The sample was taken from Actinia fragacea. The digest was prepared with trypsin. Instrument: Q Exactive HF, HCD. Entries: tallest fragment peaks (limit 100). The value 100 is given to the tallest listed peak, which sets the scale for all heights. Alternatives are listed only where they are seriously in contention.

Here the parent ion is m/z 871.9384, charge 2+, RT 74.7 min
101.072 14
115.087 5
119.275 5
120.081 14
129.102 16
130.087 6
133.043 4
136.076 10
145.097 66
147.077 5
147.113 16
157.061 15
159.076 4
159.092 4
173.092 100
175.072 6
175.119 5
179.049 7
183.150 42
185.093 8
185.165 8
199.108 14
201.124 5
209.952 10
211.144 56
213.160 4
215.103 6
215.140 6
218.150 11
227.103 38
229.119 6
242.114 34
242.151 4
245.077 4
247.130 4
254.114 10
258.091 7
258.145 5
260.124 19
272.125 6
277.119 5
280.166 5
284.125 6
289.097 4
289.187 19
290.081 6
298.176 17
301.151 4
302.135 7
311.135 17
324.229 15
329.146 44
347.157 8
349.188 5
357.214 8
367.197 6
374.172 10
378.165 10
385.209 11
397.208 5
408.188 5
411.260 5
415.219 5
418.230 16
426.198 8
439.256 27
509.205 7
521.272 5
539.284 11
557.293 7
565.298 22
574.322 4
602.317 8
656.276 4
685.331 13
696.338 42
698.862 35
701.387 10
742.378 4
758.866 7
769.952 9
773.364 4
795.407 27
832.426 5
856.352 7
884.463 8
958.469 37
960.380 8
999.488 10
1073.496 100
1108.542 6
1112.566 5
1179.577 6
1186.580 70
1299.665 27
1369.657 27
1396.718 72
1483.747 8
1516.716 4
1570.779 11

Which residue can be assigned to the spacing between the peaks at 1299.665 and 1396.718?
gap=97.053; residue=proline (P); residue mass=97.053

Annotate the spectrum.
y(1)	147.113
y(2)	218.150
y(3)	289.187
y(4)	418.230
y(5)	565.298
y(6)	696.338
y(7)	795.407
y(8)	958.469
y(9)	1073.496
y(10)	1186.580
y(11)	1299.665
y(12)	1396.718
y(12) 2+	698.862
y(13)	1483.747
y(13) 2+	742.378
y(14)	1570.779
b(2)	173.092
b(3)	260.124
b(4)	347.157
b(6)	557.293
y(1)-H2O	129.102
y(1)-NH3	130.087
y(2)-NH3	201.124
b(3)-H2O	242.114
b(4)-H2O	329.146
b(5)-H2O	426.198
b(6)-H2O	539.284
a(2)	145.097
internal SS-CO	147.077
internal SS-H2O	157.061
internal AS	159.076
internal SS	175.072
internal PL-CO	183.150
internal SP	185.093
internal PL	211.144
internal ID	229.119
internal SSP-H2O	254.114
internal SSP	272.125
internal FE	277.119
internal SPL-H2O	280.166
internal SPL	298.176
internal PLI	324.229
internal DYV	378.165
internal SSPL	385.209
internal SPLI	411.260
internal PLID	439.256
internal DYVM	509.205
internal PLIDY	602.317
internal PLIDYV	701.387
imm F	120.081
imm Y	136.076

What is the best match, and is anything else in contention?
* TASSPLIDYVMFEAAK | confident

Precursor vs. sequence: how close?
Since the calculated m/z is 871.9371, the error works out to +1.5 ppm.

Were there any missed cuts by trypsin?
None.

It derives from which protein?
Aminopeptidase NAALADL1 (LOC116299362, A0A6P8I5P1, Actinia tenebrosa), residues 478 to 493.